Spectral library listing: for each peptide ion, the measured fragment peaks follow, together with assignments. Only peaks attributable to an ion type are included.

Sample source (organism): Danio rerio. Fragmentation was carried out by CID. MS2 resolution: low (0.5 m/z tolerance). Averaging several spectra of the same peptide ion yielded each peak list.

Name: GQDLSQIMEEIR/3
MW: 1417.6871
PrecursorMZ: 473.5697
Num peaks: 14
339.20 46 y5²⁺
395.80 18 y6²⁺
414.20 27 b4
417.20 26 y3
437.20 52 b8²⁺
467.60 33 precursor-H2O³⁺
501.20 12 b5
503.20 48 y8²⁺
546.40 100 y4
559.80 10 y9²⁺
623.20 8 b11²⁺
629.20 37 b6
677.40 52 y5
742.40 42 b7
Conf.: almost certain